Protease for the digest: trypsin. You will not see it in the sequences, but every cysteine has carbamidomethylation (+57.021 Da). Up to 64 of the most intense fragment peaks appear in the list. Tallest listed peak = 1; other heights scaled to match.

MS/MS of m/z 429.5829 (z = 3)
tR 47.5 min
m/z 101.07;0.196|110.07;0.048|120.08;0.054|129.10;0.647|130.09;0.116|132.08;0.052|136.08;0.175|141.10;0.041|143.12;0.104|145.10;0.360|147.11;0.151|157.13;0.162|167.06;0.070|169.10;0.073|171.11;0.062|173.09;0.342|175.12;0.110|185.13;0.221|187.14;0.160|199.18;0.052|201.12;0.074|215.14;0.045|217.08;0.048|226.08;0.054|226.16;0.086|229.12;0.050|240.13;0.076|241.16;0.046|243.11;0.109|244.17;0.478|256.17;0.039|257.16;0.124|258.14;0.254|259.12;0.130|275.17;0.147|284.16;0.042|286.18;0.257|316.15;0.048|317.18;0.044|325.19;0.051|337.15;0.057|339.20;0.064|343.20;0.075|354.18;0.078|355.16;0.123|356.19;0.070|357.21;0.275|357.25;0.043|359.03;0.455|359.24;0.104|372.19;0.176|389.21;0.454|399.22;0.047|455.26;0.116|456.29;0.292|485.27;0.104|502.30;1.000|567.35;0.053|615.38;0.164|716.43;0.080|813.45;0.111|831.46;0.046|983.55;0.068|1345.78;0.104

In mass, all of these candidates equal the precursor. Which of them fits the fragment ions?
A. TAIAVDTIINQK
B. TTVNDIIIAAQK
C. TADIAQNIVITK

Answer A: TAIAVDTIINQK. Count the b and y ions that match: 10 for A, 2 for B and 2 for C.

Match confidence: firm, 99%
Fragment annotation:
m/z 502.30: y4
m/z 129.10: y1-H2O
m/z 389.21: y3
m/z 145.10: a2
m/z 173.09: b2
m/z 357.21: b4
m/z 286.18: b3
m/z 258.14: y2-NH3
m/z 185.13: int(AI)
m/z 101.07: imm. Q
m/z 372.19: y3-NH3
m/z 615.38: y5
m/z 157.13: int(AI-CO)
m/z 187.14: int(TI-CO)
m/z 147.11: y1
m/z 275.17: y2
m/z 257.16: y2-H2O
m/z 130.09: y1-NH3
m/z 813.45: y7-H2O
m/z 243.11: int(NQ)
m/z 143.12: int(AV-CO)
m/z 485.27: y4-NH3
m/z 716.43: y6
m/z 356.19: int(INQ)
m/z 983.55: y9-H2O
m/z 339.20: b4-H2O
m/z 171.11: int(AV)
m/z 217.08: int(DT)
m/z 316.15: int(VDT)
m/z 399.22: int(IAVD)
m/z 831.46: y7
m/z 215.14: int(TI)
m/z 256.17: int(AIA)